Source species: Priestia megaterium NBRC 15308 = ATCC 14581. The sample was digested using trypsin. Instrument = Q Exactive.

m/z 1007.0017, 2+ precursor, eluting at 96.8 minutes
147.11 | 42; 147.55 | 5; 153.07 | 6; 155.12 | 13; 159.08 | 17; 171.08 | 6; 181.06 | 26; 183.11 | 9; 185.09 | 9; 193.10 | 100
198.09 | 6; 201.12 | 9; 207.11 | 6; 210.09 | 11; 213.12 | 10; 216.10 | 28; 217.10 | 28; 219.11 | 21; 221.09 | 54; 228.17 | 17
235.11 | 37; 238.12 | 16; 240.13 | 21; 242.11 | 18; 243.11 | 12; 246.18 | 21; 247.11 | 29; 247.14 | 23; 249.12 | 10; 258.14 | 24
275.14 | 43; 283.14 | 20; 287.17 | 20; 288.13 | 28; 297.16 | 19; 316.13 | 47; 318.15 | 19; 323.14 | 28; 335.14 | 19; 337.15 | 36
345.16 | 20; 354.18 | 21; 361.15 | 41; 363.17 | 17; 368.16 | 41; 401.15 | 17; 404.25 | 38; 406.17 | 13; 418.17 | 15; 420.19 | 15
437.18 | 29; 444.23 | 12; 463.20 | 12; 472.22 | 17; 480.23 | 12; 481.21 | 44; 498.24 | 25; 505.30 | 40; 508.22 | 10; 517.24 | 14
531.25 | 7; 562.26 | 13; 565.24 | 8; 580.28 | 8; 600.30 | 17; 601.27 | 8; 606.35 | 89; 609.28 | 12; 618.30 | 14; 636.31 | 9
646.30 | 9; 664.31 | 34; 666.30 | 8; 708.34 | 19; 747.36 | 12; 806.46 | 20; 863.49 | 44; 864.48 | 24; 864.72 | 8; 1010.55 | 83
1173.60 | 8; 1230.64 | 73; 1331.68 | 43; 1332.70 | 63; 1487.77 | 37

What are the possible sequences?
  GYFSAGVTGYFGSITTSAVK (prob. 0.99)

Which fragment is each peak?
a2 (193.10), y6 (606.35), y10 (1010.55), y12 (1230.64), y13 iso1 (1332.70), b2 (221.09), y9 (863.49), y13 (1331.68), y1 (147.11), b3 (368.16), y5 (505.30), y4 (404.25), y15 (1487.77), b7-18 (664.31), b4-18 (437.18), internal-SAG (216.10), internal-GVT (258.14), internal-GVT-18 (240.13), y2 (246.18), y8 (806.46), internal-FSAG (363.17), y2-18 (228.17), b5-18 (508.22), y11 (1173.60), b6-18 (565.24), internal-SAG-18 (198.09)

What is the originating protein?
Putative peptidoglycan binding domain protein (BG04_5540, A0A0B6AWX1), residues 207 to 226.

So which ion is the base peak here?
m/z 193.10 represents a2, namely the first 2 residues (GY), charge 1+, minus CO.

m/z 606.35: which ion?
m/z 606.35 represents y6, namely the last 6 residues (TTSAVK), charge 1+.